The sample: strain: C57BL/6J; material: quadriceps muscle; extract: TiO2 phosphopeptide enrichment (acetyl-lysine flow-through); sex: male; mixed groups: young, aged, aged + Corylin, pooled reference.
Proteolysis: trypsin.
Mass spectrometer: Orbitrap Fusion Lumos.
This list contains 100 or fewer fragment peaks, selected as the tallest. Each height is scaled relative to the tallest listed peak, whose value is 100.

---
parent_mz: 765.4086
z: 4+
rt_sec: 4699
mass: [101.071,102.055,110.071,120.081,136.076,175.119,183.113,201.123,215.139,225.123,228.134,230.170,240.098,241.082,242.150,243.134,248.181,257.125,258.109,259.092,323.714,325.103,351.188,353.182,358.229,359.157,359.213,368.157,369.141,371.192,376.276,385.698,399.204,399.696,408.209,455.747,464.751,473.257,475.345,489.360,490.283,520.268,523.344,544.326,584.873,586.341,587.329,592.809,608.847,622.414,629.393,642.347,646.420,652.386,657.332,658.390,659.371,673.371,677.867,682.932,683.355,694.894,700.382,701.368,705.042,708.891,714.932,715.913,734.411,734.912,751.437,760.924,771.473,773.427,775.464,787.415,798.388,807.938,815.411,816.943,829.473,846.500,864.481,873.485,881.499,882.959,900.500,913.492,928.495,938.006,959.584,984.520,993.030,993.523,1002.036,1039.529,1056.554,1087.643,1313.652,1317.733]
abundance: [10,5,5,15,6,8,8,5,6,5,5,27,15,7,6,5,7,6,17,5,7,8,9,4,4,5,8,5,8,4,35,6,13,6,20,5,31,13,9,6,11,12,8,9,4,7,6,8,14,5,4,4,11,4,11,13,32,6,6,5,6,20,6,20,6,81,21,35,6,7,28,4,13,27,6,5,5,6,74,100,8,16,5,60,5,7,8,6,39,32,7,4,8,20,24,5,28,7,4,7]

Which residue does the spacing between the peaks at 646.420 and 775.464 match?
Spacing 129.044 -> glutamate (E), residue mass 129.043.

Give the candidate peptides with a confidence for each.
* [TMT6plex]-ENK[Succinyl]NLQQEISDLTEQIAEGGK[TMT6plex]R, highly likely, 90%

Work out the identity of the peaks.
101.071 imm(Q)
102.055 imm(E)
175.119 y1
183.113 internal IS-H2O
201.123 internal IS
215.139 internal LT
225.123 internal EI-H2O
228.134 internal NL
230.170 intact tag
240.098 internal QE-H2O
242.150 internal LQ
243.134 internal EI
257.125 internal QQ
258.109 internal QE
323.714 y4²⁺
351.188 b3²⁺
353.182 internal QEI-H2O
359.157 internal TEQ
359.213 b1
371.192 internal QEI
399.204 b4-H2O²⁺
399.696 b4-NH3²⁺
408.209 b4²⁺
455.747 b5-H2O²⁺
464.751 b5²⁺
473.257 b2
520.268 b6-NH3²⁺
544.326 y8²⁺
592.809 b7²⁺
608.847 y9²⁺
629.393 y4-NH3
646.420 y4
657.332 b8²⁺
659.371 y10²⁺
673.371 a3
683.355 b3-H2O
701.368 b3
715.913 y11²⁺
773.427 y12²⁺
775.464 y5
787.415 a4
798.388 b4-NH3
807.938 y13-H2O²⁺
815.411 b4
816.943 y13²⁺
829.473 y6-NH3
846.500 y6
864.481 y14-H2O²⁺
873.485 y14²⁺
900.500 a5
928.495 b5
938.006 y15²⁺
959.584 y7
993.030 y16-H2O²⁺
993.523 y16-NH3²⁺
1002.036 y16²⁺
1039.529 b6-NH3
1056.554 b6
1087.643 y8
1313.652 b8
1317.733 y10